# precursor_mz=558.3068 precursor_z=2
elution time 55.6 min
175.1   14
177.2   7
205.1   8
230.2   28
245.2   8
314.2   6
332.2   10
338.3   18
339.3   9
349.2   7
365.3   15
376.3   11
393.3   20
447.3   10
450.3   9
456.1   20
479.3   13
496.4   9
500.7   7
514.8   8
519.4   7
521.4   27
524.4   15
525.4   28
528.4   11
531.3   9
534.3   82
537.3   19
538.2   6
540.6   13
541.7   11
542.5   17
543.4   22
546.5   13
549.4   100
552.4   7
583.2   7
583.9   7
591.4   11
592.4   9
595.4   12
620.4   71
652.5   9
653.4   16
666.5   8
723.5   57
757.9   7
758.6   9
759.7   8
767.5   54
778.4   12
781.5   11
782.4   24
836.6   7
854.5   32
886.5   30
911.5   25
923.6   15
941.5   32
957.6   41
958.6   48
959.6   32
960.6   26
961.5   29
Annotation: y1+ at 175.1; y2-NH3+ at 245.2; y3-NH3+ at 332.2; y3+ at 349.2; a1+ at 365.3; b1+ at 393.3; b2+ at 450.3; y4-NH3+ at 479.3; y4+ at 496.4; b3+ at 521.4; precursor-H2O++ at 549.4; y5+ at 595.4; b4+ at 620.4; y6+ at 666.5; y7+ at 723.5; b5+ at 767.5; b6-H2O+ at 836.6; b6+ at 854.5; b7-H2O+ at 923.6; b7+ at 941.5
Top candidate: [TMT6plex]-YGAVFSSR (confidence 0.99)
Chemical formula: C48[13C]4H79N12[15N]O14

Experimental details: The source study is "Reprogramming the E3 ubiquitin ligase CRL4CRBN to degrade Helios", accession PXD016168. The sample originates from Homo sapiens. Experimental condition: run type: fraction series; strain: Jurkat; material: cells; health: T-cell acute lymphoblastic leukemia cell line; time: 4 hours; tmt channels: vehicle (DMSO) x3, ALV1 1 µM, ALV2 1 µM; fraction: 20. Proteins were digested with trypsin. Which instrument and fragmentation? Orbitrap Fusion Lumos and CID. Fragment m/z values are accurate only to about 0.5.